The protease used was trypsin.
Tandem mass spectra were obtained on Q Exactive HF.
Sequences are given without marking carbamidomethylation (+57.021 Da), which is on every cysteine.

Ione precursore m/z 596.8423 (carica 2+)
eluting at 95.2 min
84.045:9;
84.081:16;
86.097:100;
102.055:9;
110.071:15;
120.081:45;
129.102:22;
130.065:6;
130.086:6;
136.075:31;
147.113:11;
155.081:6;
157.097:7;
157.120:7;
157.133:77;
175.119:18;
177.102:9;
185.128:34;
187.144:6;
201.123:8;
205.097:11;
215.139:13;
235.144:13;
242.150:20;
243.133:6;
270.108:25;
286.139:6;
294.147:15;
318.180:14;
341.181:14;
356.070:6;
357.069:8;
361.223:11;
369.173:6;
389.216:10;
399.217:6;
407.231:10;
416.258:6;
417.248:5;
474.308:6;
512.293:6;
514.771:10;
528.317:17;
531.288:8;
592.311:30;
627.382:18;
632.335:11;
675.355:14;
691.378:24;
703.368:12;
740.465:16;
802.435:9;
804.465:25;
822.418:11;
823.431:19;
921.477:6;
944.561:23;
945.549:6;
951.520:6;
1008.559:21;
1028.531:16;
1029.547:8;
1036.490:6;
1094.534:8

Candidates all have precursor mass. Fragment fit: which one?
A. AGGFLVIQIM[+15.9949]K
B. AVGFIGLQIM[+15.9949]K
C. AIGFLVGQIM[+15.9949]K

Best fit: C
Matched b and y ions by option: 3 for A, 3 for B and 11 for C.

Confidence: very strong
What each peak is:
| m/z | ion |
|---|---|
| 84.045 | imm. Q-NH3 |
| 84.081 | imm. K-NH3 |
| 86.097 | imm. L/I |
| 120.081 | imm. F |
| 129.102 | y1-H2O+ |
| 130.086 | y1-NH3+ |
| 147.113 | y1+ |
| 157.097 | int(VG) |
| 157.133 | a2+ |
| 177.102 | int(GF-CO) |
| 185.128 | b2+ |
| 205.097 | int(GF) |
| 242.150 | b3+ |
| 294.147 | y2+ |
| 318.180 | int(IGF) |
| 361.223 | a4+ |
| 389.216 | b4+ |
| 407.231 | y3+ |
| 417.248 | int(GFLV) |
| 528.317 | y5-CH4SO+ |
| 592.311 | y5+ |
| 627.382 | y6-CH4SO+ |
| 691.378 | y6+ |
| 740.465 | y7-CH4SO+ |
| 804.465 | y7+ |
| 944.561 | y9-CH4SO+ |
| 951.520 | y8+ |
| 1008.559 | y9+ |
| 1029.547 | b10-NH3+ |